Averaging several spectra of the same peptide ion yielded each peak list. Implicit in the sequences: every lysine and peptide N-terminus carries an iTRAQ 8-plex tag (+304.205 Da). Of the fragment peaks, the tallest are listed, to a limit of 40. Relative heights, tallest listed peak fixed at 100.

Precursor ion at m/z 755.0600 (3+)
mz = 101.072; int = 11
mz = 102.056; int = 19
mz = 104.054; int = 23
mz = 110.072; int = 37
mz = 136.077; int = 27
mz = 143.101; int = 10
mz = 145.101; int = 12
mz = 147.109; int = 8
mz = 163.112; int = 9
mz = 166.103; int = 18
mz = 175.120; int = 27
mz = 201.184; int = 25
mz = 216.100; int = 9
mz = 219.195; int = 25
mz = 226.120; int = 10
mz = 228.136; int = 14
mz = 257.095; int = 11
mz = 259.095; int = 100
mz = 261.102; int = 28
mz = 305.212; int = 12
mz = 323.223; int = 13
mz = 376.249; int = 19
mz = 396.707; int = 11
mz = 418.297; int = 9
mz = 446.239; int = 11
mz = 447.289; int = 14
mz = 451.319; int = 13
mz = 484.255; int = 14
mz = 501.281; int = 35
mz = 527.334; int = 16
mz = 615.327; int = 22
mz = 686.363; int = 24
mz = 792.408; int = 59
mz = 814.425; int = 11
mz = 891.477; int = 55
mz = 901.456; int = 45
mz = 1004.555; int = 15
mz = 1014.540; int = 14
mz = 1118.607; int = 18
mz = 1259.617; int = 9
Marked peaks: 175.120 is y1+ +R, 501.281 is y4+ +PQT, 615.327 is y5+ +N, 686.363 is y6+ +A, 814.425 is y7+ +Q, 901.456 is y8+ +S, 1014.540 is y9+ +L, 1259.617 is y11+ +NM, 376.249 is b1+ +A, 447.289 is b2+ +A, 792.408 is b5+ +SEE, 891.477 is b6+ +V, 1004.555 is b7+ +I, 1118.607 is b8+ +N, 484.255 is y4-NH3+, 216.100 is int. SQ, 226.120 is int. PQ, 228.136 is int. IN, 259.095 is int. EE, 101.072 is Q immonium, 102.056 is E immonium, 104.054 is M immonium, 305.212 is whole tag
Candidate peptides: {"AASEEVINMLSQANPQTR": "secure, 99%"}
Modifications: only the fixed ones | Formula: C87[13C]7H159N28[15N]O33S | Calculated mass: 2262.1581 Da | Cleavages seen: 13 of 17 | Residues whose order the peaks leave open: S3-E5, P15-T17

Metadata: Source species: Escherichia coli. Peptides were fragmented with HCD.